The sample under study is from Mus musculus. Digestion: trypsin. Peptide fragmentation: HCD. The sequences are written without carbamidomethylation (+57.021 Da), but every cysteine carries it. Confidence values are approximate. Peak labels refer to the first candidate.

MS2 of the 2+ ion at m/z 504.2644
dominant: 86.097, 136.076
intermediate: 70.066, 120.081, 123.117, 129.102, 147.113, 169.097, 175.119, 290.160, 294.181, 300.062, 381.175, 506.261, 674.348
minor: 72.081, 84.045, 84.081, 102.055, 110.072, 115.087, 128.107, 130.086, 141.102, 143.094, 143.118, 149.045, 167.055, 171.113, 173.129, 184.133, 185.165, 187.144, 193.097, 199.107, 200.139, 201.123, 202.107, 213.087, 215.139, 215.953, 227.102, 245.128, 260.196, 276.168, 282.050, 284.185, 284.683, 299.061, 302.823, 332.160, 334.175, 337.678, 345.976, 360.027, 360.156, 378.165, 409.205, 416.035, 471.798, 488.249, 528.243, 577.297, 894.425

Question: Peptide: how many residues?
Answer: The peptide is 9 residues long.

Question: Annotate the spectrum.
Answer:
m/z 147.113: y1 +K
m/z 294.181: y2 +F
m/z 409.205: y3 +N[Deamidated]
m/z 506.261: y4 +P
m/z 577.297: y5 +A
m/z 674.348: y6 +P
m/z 337.678: y6++
m/z 894.425: y8 +GY
m/z 171.113: b2 +IG
m/z 334.175: b3 +Y
m/z 129.102: y1-H2O
m/z 130.086: y1-NH3
m/z 276.168: y2-H2O
m/z 488.249: y4-H2O
m/z 143.118: a2
m/z 141.102: PA-CO internal
m/z 169.097: PA internal
m/z 213.087: PN[Deamidated] internal
m/z 332.160: YPA internal
m/z 360.156: PN[Deamidated]F internal
m/z 381.175: PAPN[Deamidated] internal
m/z 528.243: PAPN[Deamidated]F internal
m/z 70.066: imm(P)
m/z 84.081: imm(K-NH3)
m/z 86.097: imm(L/I)
m/z 120.081: imm(F)
m/z 136.076: imm(Y)

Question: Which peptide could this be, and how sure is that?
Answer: IGYPAPN[Deamidated]FK, very strong

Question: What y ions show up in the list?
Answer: y1, y2, y3, y4, y5, y6 and y8.